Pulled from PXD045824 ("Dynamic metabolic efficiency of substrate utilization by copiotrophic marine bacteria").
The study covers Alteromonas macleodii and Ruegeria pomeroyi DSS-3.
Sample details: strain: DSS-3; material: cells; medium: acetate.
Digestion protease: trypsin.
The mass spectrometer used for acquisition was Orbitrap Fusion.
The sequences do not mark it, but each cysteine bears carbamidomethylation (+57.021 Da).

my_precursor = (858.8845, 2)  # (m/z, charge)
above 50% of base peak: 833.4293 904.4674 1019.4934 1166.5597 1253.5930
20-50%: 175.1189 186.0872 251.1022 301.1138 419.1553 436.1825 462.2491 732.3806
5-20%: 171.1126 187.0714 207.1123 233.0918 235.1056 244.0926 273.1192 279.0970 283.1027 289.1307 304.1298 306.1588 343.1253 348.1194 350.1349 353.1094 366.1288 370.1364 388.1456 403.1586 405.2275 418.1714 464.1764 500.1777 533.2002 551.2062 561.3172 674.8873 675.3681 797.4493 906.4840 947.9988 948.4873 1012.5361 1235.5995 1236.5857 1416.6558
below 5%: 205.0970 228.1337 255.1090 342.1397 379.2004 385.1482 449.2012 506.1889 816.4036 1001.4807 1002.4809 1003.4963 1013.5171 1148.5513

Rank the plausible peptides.
#1 GGADYSFDATGNVGVMR (99%)

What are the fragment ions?
y1 +R = 175.1189 | y2 +M = 306.1588 | y3 +V = 405.2275 | y4 +G = 462.2491 | y5 +V = 561.3172 | y7 +GN = 732.3806 | y8 +T = 833.4293 | y9 +A = 904.4674 | y10 +D = 1019.4934 | y11 +F = 1166.5597 | y12 +S = 1253.5930 | y13 +Y = 1416.6558 | b3 +GGA = 186.0872 | b4 +D = 301.1138 | b5 +Y = 464.1764 | b6 +S = 551.2062 | y2-NH3 = 289.1307 | y8-NH3 = 816.4036 | y10-H2O = 1001.4807 | y11-H2O = 1148.5513 | b4-H2O = 283.1027 | b6-H2O = 533.2002 | a4 = 273.1192 | a5 = 436.1825 | int(AD) = 187.0714 | int(SF-CO) = 207.1123 | int(YS-H2O) = 233.0918 | int(SF) = 235.1056 | int(GAD) = 244.0926 | int(YS) = 251.1022 | int(DY) = 279.0970 | int(DYS-H2O) = 348.1194 | int(ADY) = 350.1349 | int(DYS) = 366.1288 | y10-H2O iso1 = 1002.4809

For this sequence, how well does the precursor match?
Calculation gives m/z 858.8859, hence an error of -1.7 ppm.